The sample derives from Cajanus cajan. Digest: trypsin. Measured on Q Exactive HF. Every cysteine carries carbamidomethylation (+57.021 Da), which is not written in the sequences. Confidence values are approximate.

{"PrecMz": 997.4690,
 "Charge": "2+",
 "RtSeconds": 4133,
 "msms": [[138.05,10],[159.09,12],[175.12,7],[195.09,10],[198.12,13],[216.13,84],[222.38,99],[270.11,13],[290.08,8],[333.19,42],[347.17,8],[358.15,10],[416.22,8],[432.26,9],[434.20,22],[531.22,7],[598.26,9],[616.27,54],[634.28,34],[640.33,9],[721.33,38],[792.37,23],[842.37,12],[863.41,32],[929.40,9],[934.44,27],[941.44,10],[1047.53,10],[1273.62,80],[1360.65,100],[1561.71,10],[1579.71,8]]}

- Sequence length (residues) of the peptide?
  The peptide has 17 residues.

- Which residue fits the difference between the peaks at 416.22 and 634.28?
  The gap comes to 218.06. The residue that fits is tryptophan (W) with dioxidation, residue mass 218.07.

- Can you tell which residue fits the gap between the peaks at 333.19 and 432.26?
  The residue matching the gap of 99.07 is valine (V), residue mass 99.07.

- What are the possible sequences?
  EASKW[Dioxidation]SPELAAACEVWK
Chance of being right: 90%

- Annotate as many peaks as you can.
  immonium W: 159.09
int SK-H2O: 198.12
int SK: 216.13
b3-H2O: 270.11
int CE: 290.08
y2: 333.19
int KW[Dioxidation]: 347.17
b4: 416.22
y3: 432.26
int SKW[Dioxidation]: 434.20
b5-H2O: 616.27
b5: 634.28
b6: 721.33
y6: 792.37
y7: 863.41
b8-H2O: 929.40
y8: 934.44
y9: 1047.53
b12: 1273.62
y12: 1360.65
y13-NH3: 1561.71